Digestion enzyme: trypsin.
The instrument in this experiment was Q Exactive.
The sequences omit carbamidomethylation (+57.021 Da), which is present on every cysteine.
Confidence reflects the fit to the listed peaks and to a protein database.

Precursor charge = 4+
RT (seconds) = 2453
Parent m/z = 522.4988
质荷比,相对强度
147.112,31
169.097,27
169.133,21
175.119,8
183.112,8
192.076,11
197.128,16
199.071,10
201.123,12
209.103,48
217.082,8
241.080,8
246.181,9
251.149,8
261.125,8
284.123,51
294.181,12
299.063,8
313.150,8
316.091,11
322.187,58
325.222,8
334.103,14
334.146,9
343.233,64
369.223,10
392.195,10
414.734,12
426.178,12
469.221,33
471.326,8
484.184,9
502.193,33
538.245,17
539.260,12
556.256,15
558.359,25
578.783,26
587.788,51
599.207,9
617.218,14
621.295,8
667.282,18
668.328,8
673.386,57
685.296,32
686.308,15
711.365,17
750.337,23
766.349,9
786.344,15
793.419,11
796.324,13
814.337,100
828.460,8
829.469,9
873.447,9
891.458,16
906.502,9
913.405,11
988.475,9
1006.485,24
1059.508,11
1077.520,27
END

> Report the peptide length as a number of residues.
18 residues long.

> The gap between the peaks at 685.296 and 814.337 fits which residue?
Gap 129.041: glutamate (E), residue mass 129.043.

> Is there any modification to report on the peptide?
Yep: oxidation on M4 and dioxidation on W12.

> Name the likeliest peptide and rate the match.
AHLM[+15.9949]SEEVPADW[+31.9898]DSKPVK [good, 90%]

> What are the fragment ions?
147.11  y1+
169.10  int(PA)
169.13  int(VP-CO)
197.13  int(VP)
199.07  int(SE-H2O)
209.10  b2+
217.08  int(SE)
246.18  y2+
251.15  int(HL)
261.13  int(LM[+15.9949])
284.12  int(PAD)
322.19  b3+
325.22  y3-H2O+
334.10  int(DW[+31.9898])
334.15  b6-H2O++
343.23  y3+
392.20  y10+++
469.22  b4+
471.33  y4+
502.19  int(PADW[+31.9898])
538.25  b5-H2O+
539.26  y9++
556.26  b5+
558.36  y5+
578.78  y10-H2O++
587.79  y10++
617.22  int(PADW[+31.9898]D)
621.30  b6-CH4SO+
667.28  b6-H2O+
673.39  y6+
685.30  b6+
750.34  b7-CH4SO+
786.34  a7+
796.32  b7-H2O+
814.34  b7+
873.45  y7-H2O+
891.46  y7+
913.41  b8+
988.48  y8-H2O+
1006.49  y8+
1059.51  y9-H2O+
1077.52  y9+

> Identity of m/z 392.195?
The peak at m/z 392.195 is assigned to y10+++, which represents the last 10 residues (PADWDSKPVK), charge 3+.

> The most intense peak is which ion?
The m/z 814.337 peak is b7+, meaning the first 7 residues (AHLMSEE), charge 1+.

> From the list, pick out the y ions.
y1, y2, y3, y4, y5, y6, y7, y8, y9 and y10.